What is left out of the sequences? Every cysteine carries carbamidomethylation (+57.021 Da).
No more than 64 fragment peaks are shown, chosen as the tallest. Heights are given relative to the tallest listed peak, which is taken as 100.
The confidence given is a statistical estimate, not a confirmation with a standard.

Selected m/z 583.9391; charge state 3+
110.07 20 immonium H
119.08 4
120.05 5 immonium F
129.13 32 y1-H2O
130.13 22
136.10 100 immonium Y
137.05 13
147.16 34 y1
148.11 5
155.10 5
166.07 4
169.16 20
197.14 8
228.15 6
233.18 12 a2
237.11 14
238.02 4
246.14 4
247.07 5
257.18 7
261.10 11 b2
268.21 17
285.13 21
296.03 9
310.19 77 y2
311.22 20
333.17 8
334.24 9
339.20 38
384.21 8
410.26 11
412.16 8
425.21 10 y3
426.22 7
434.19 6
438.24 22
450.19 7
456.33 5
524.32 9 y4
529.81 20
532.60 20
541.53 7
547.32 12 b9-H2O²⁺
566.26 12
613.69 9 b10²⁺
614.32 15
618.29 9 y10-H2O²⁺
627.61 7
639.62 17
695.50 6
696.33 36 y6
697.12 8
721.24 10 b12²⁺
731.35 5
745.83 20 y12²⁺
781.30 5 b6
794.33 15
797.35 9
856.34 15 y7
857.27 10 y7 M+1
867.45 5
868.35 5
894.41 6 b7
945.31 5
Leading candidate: YPVHFHLCGDVDYK
Certainty: secure
Modifications: only the fixed ones; Error: -1.5 ppm; Matched intensity: 48%; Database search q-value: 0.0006; Precursor neutral mass: 1748.795 Da; Order taken from the database: Y1-P2, V3-H6, G9-D10

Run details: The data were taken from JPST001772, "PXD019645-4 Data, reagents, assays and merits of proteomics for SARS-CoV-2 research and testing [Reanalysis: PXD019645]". Cleaved with trypsin. Spectrometer: Orbitrap Fusion Lumos. The fragment scans are low resolution (about ±0.5 m/z).